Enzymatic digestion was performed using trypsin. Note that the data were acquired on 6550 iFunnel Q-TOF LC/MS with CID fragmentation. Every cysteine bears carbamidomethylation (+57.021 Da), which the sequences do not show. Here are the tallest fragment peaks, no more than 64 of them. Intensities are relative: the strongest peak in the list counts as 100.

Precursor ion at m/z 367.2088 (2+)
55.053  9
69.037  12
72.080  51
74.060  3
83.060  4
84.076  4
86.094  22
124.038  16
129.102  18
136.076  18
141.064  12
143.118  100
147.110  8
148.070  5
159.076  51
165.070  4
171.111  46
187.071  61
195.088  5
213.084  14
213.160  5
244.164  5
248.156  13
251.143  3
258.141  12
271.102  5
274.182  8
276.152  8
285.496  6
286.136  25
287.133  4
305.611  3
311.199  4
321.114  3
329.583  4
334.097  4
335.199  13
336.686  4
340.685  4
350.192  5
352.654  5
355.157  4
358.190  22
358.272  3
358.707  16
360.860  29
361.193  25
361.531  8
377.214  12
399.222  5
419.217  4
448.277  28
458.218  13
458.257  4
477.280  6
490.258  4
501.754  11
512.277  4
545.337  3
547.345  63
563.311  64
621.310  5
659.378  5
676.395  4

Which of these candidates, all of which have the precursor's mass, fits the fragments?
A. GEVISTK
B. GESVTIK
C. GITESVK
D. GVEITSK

A, that is, GEVISTK. Matched b and y ions by option: 9 for A, 4 for B, 4 for C and 6 for D.

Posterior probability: 0.99
Ion assignments: 147.110 y1, 248.156 y2, 335.199 y3, 448.277 y4, 547.345 y5, 676.395 y6, 187.071 b2, 286.136 b3, 399.222 b4, 129.102 y1-H2O, 159.076 a2, 258.141 a3, 72.080 imm V, 74.060 imm T, 86.094 imm L/I